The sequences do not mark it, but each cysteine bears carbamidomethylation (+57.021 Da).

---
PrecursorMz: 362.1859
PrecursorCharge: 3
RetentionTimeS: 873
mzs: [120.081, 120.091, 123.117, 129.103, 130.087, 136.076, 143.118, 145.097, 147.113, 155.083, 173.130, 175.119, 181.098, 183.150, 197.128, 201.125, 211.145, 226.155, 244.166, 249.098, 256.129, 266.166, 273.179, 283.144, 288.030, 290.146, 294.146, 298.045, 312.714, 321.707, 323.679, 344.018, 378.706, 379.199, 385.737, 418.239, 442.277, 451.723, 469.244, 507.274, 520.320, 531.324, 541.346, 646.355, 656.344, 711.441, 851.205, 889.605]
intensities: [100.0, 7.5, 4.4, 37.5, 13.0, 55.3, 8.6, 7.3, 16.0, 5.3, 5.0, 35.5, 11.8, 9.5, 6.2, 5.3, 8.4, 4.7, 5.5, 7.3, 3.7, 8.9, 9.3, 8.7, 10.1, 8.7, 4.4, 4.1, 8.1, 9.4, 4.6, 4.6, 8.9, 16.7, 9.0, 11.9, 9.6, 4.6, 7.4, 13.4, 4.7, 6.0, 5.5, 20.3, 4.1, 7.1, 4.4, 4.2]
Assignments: 175.119 = y1 | 290.146 = y2 | 418.239 = y3 | 531.324 = y4 | 266.166 = y4++ | 646.355 = y5 | 323.679 = y5++ | 469.244 = y7++ | 378.706 = y6-H2O++ | 379.199 = y6-NH3++ | 283.144 = a2 | 120.081 = imm F | 136.076 = imm Y
Shortlist:
#1 FYQDLKDR (prob. 0.99)
PTMs: none
Chemical formula: C49H73N13O15
Theoretical neutral mass: 1083.5349 Da
Source protein: Mesencephalic astrocyte-derived neurotrophic factor (MANF, P55145)
Residues: 40-47
Organism: Homo sapiens

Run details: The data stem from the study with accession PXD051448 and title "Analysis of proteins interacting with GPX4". The sample analysed here came from Homo sapiens. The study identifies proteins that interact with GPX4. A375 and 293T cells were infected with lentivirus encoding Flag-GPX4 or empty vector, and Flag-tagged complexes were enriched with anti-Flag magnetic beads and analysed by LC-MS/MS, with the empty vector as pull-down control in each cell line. The sample: strain: HEK293T; material: cell lysate; genotype: overexpression of Flag-GPX4; extract: anti-Flag immunoprecipitation. The digesting enzyme was trypsin. Fragmentation by HCD; spectra measured on LTQ Orbitrap.